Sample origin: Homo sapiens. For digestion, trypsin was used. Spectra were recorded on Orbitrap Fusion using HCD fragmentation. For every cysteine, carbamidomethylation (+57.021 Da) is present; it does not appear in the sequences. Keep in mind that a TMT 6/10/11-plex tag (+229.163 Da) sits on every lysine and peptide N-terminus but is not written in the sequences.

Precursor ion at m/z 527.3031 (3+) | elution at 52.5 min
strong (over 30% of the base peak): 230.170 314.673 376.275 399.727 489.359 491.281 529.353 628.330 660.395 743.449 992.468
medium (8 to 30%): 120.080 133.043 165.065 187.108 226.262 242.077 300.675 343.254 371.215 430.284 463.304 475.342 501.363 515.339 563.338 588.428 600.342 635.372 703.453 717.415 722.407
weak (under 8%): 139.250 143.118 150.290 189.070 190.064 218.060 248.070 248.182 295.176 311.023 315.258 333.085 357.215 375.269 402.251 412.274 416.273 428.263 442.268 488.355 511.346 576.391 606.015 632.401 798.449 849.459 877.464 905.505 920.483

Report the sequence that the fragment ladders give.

With a charge of 3+, the precursor at m/z 527.3031 amounts to 1578.887 Da as a neutral molecule.

y ladder as read from the C-terminus, with water plus a proton (19.018) as the base:
y1 376.275: +357.257 = K(+229.16)
y2 489.359: +113.084 = L/I
y3 588.428: +99.069 = V
y4 703.453: +115.025 = D
Subtract the last y ion from the whole peptide (MH+): 876.44 = unidentified residues

b series, N-terminal residue first, counted from a proton (1.007):
b1 343.254: +342.247 = L/I with the terminal +229.16
b2 430.284: +87.030 = S
b3 529.353: +99.069 = V
b4 660.395: +131.042 = M
b5 717.415: +57.020 = G
b7 992.468: +275.053 = possibly C(+57.02) + D (order not shown)
Beyond the last b ion, up to the whole peptide (MH+, less water): 569.42 = unidentified residues

Between the cleavages of b 717.415 and y 703.453, by the precursor mass: 160.03 = C(+57.02)

Calculated mass 1578.888 Da; matched peptide LSVMGCDVLK. The masses do not tell L from I, so that choice is not read from the ladders.

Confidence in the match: firm, 99%
Interpreted peaks: 133.043 imm(C(cam)), 187.108 int. SV, 189.070 int. MG, 190.064 int. GC-CO, 218.060 int. GC, 230.170 tag ion, 315.258 a1, 333.085 int. GCD, 343.254 b1, 376.275 y1, 412.274 b2-H2O, 430.284 b2, 489.359 y2, 501.363 a3, 511.346 b3-H2O, 529.353 b3, 588.428 y3, 632.401 a4, 660.395 b4, 703.453 y4, 717.415 b5, 992.468 b7